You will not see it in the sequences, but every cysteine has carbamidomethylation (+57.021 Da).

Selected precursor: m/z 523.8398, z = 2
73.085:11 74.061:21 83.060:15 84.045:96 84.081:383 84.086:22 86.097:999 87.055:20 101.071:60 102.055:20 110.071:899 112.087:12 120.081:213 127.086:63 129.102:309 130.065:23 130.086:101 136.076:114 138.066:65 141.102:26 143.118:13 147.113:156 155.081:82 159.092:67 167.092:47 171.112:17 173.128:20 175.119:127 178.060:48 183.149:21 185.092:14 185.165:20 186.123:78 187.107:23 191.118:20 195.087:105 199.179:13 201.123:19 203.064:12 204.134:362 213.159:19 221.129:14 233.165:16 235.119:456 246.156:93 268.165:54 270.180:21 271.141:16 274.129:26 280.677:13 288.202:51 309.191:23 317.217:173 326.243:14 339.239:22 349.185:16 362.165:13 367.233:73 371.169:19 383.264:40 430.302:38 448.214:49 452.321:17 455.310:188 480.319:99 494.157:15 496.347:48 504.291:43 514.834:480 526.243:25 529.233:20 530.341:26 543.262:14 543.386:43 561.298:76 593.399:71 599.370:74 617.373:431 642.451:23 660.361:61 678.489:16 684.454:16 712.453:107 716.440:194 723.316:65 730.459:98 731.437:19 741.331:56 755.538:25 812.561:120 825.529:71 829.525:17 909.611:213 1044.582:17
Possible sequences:
  HPGLVLILGK 99%
Error: +0.2 ppm; Cleavages seen: 9 of 9; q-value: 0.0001; Species: Mus musculus
Assignments: y1 +K = 147.113, y2 +G = 204.134, y3 +L = 317.217, y4 +I = 430.302, y5 +L = 543.386, y6 +V = 642.451, y7 +L = 755.538, y8 +G = 812.561, y9 +P = 909.611, y9(2+) = 455.310, b2 +HP = 235.119, b5 +GLV = 504.291, b6 +L = 617.373, b6(2+) = 309.191, b7 +I = 730.459, y1-H2O = 129.102, y1-NH3 = 130.086, y2-H2O = 186.123, y2-NH3 = 187.107, b3-H2O = 274.129, b6-H2O = 599.370, b7-H2O = 712.453, b8-H2O = 825.529, precursor-H2O(2+) = 514.834, int PG-CO = 127.086, int GL-CO = 143.118, int PG = 155.081, int GL = 171.112, int LV-CO = 185.165, int LV = 213.159, int PGL = 268.165, int GLV = 270.180, int LVL = 326.243, int PGLV = 367.233, int GLVL = 383.264, int PGLVL = 480.319, int PGLVLI = 593.399, K-NH3 immonium = 84.081, L/I immonium = 86.097, H immonium = 110.071

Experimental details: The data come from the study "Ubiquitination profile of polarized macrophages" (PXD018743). Source species: Mus musculus. Sample conditions: material: macrophages; treatment: lipopolysaccharide; extract: K-ε-GG ubiquitin remnant peptide enrichment. Protease: trypsin. Instrument and fragmentation method: Q Exactive, HCD.